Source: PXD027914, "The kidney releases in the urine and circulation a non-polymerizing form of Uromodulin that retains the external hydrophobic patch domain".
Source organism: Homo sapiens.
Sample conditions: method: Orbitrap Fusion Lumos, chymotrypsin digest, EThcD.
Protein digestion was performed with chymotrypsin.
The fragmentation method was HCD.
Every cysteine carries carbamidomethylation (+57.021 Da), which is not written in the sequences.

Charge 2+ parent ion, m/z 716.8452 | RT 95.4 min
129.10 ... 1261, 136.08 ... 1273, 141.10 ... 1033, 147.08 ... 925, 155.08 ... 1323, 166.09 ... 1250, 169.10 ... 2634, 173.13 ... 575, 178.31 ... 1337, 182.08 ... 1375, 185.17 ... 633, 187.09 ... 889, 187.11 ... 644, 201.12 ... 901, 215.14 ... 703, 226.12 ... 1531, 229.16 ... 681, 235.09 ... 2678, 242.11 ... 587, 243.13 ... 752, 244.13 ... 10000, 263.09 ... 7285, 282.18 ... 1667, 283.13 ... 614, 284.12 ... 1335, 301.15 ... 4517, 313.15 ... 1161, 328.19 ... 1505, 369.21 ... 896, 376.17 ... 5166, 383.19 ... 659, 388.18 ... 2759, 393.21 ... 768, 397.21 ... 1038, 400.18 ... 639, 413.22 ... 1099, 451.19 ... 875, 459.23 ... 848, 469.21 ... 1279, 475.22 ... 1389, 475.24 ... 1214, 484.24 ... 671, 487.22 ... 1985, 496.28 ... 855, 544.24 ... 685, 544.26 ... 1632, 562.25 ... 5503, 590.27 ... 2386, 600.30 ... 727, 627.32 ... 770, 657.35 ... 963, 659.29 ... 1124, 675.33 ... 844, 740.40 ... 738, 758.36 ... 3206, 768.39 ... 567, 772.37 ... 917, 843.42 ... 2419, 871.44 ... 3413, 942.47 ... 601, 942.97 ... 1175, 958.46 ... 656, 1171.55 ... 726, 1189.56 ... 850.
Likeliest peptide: MMIVDPAISSSGPAG
Assignment confidence: 0.99
Could also be: none found
Mods: none
Calculated mass: 1431.6738 Da
Share of listed intensity explained: 71%
Bonds covered: 11 of 14
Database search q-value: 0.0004
Protein: Lysosomal alpha-glucosidase (GAA, P10253)
Protein positions: 439-453
Species: Homo sapiens
Ions assigned: {"147.08": "y2", "244.13": "y3", "301.15": "y4", "388.18": "y5", "475.22": "y6", "562.25": "y7", "675.33": "y8", "843.42": "y10", "263.09": "b2", "376.17": "b3", "475.24": "b4", "590.27": "b5", "758.36": "b7", "871.44": "b8", "1189.56": "b12", "226.12": "y3-18", "544.24": "y7-18", "1171.55": "b12-18", "235.09": "a2", "141.10": "PA-28 internal", "155.08": "GP internal", "169.10": "PA internal", "173.13": "IS-28 internal", "201.12": "IS internal", "242.11": "SGP internal", "282.18": "PAI internal", "284.12": "DPA internal", "313.15": "SGPA internal", "328.19": "IVD internal", "369.21": "PAIS internal", "383.19": "VDPA internal", "397.21": "DPAI internal", "459.23": "MIVD internal"}